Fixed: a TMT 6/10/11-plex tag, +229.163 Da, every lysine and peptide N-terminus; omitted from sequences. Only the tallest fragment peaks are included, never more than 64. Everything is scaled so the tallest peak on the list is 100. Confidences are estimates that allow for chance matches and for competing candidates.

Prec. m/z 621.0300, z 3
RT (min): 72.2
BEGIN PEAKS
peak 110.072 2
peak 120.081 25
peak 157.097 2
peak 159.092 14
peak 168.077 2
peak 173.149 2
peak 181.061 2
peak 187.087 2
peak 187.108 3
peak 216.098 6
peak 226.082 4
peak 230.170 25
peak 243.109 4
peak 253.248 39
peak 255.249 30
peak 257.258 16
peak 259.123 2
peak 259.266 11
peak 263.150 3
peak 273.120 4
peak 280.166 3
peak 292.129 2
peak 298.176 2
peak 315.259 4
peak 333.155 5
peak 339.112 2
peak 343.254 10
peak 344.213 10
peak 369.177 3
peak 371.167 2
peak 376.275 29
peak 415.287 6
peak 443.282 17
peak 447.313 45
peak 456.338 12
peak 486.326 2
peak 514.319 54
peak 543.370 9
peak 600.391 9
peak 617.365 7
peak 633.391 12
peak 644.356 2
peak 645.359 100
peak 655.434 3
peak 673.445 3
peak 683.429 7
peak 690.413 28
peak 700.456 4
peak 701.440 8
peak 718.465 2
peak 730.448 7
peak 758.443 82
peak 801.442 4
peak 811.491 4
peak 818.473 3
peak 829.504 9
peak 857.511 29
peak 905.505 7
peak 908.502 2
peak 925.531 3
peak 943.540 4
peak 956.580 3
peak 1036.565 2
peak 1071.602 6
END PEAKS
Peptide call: NVAMLVVSQGWAK
Probability correct: 99%
Runners-up: -
Explained intensity: 65%
Backbone bonds with an ion: 12 of 12
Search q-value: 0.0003
Neutral mass: 1860.068 Da
Stretches of unproven order: none
Annotated peaks: 159.09 = imm W, 187.11 = VS internal, 216.10 = SQ internal, 230.17 = intact tag, 273.12 = SQG internal, 344.21 = b1, 376.28 = y1, 415.29 = a2, 443.28 = b2, 447.31 = y2, 486.33 = a3, 514.32 = b3, 617.37 = a4, 633.39 = y3, 645.36 = b4, 690.41 = y4, 730.45 = a5, 758.44 = b5, 801.44 = y5-NH3, 818.47 = y5, 857.51 = b6, 905.51 = y6, 956.58 = b7

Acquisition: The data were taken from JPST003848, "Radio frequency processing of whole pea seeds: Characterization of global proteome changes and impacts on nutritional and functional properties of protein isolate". Sample from Lathyrus oleraceus subsp. oleraceus. Sample conditions: material: seed protein isolate. Digestion of the proteins employed trypsin. Acquired on Q Exactive.